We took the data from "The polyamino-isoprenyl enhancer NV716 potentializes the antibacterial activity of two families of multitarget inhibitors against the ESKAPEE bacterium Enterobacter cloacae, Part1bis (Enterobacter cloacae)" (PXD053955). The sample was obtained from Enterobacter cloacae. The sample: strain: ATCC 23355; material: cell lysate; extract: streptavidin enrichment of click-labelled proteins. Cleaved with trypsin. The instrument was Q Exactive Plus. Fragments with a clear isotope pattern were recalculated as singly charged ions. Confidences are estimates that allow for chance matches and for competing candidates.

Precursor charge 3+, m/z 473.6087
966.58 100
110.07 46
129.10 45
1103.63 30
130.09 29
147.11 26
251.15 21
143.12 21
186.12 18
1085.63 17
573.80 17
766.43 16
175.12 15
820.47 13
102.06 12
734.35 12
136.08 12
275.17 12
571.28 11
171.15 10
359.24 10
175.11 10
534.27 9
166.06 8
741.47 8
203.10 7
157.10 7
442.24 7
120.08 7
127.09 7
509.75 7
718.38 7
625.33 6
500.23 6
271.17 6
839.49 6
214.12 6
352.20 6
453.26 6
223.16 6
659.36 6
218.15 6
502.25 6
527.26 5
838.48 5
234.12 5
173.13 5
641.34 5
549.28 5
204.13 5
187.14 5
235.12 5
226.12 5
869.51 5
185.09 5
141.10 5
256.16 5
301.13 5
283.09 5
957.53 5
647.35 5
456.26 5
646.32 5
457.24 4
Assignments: 147.11 -> y1 +K, 741.47 -> y6, 869.51 -> y7 +Q, 966.58 -> y8 +P, 1103.63 -> y9 +H, 203.10 -> b2 +TT, 129.10 -> y1-18, 130.09 -> y1-17, 1085.63 -> y9-18, 185.09 -> b2-18, 175.11 -> a2, 352.20 -> internal TLH, 102.06 -> immonium E, 110.07 -> immonium H
Peptide matches:
- TTLHPQIRPVEK - 0.99
Modifications: none; Molecular formula: C63H107N19O18; Calculated monoisotopic mass: 1417.8041 Da; Cleavages seen: 6 of 11; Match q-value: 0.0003; Source protein: Virulence effector SrfC (HWQ14_15820, A0A7H8UGJ2); Location: 141-152; Protein's organism: Enterobacter cloacae; Measured neutral mass: 1417.804 Da; Residues whose order the peaks leave open: I7-E11